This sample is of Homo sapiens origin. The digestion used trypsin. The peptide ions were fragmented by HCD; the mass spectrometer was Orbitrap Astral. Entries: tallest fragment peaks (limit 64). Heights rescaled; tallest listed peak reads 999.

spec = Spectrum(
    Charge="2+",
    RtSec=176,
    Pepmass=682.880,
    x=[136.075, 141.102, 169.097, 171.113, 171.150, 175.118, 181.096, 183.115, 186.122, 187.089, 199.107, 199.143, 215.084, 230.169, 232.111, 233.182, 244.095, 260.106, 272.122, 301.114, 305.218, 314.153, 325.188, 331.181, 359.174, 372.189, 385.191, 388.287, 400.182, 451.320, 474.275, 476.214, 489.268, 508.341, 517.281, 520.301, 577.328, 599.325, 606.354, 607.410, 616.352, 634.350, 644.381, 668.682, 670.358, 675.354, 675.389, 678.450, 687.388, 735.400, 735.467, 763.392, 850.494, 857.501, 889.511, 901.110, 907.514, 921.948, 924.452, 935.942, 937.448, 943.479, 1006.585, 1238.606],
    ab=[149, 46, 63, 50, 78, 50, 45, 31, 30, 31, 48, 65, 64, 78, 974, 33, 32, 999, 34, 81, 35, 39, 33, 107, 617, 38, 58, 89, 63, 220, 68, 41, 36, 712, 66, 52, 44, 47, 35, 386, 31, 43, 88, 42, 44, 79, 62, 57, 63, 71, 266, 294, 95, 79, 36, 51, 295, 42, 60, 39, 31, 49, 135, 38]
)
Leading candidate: C(cam)VVVGDGAVGK(tmtpro), probability 99%
Modifications: carbamidomethylation on C1 and a TMTpro tag on K11
Elemental formula: C52[13C]7H102N14[15N]2O18S
Theoretical neutral mass: 1363.7454 Da
Matched intensity: 67%
Backbone bonds with an ion: 9 of 10
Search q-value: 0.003
Measured neutral mass: 1363.745 Da
Order not fixed by the main ion series: C1-V2
Labelled peaks:
b(2)	260.106
a(2)	232.111
y(2)	508.341
b(3)	359.174
y(3)	607.410
y(7)	907.514
y(5)	735.467
y(1)	451.320
y(8)	1006.585
a(3)	331.181
y(6)	850.494
internal-GDGA	301.114
internal-VV-28	171.150
internal-VV	199.143
y(4)	678.450
internal-AV	171.113
y(7)-18	889.511
internal-VGD	272.122
internal-DGA	244.095